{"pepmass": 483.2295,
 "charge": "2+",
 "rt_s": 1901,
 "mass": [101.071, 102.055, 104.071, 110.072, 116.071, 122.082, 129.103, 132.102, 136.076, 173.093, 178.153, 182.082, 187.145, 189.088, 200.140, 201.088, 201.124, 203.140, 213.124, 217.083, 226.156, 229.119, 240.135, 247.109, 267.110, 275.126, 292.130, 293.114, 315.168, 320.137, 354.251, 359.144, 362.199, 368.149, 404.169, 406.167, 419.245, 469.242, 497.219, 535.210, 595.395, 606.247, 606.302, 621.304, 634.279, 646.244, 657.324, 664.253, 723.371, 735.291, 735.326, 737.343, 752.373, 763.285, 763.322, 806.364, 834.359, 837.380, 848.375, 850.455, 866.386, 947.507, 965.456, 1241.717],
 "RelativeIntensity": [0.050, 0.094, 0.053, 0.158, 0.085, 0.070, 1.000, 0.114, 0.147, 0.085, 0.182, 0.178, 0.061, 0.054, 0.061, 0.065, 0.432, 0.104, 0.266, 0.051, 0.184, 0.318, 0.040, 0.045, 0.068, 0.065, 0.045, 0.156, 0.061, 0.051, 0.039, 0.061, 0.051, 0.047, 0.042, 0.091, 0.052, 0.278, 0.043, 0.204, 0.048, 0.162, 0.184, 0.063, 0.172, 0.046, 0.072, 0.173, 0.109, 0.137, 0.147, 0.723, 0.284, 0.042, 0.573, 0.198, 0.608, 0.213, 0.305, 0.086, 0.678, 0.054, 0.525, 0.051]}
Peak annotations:
- 102.06: immonium E
- 110.07: immonium H
- 132.10: y1+
- 173.09: EA-CO internal
- 201.09: EA internal
- 201.12: a2+
- 203.14: y2+
- 229.12: b2+
- 267.11: HE internal
- 275.13: HH internal
- 404.17: HHE internal
- 406.17: MHH internal
- 469.24: y4+
- 497.22: b4+
- 535.21: EMHH internal
- 606.30: y5+
- 634.28: b5+
- 735.33: a6+
- 737.34: y6+
- 763.32: b6+
- 806.36: a7+
- 834.36: b7+
- 848.38: y7-H2O+
- 866.39: y7+
- 965.46: p+
Best hit: VEMHHEAL
Match confidence: 99%
Mods: none
Elemental formula: C41H64N12O13S
Theoretical neutral mass: 964.4437 Da
Precursor error: +0.8 ppm
Matched intensity: 58%
Cleavages seen: 7 of 7
Precursor neutral mass: 964.444 Da

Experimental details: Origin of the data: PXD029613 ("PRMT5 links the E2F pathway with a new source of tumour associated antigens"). Sampled organism(s): Homo sapiens. Sample details: strain: HCT116; material: colon cancer cells. Digestion protocol: none (no protease). For these measurements the instrument was Orbitrap Fusion Lumos.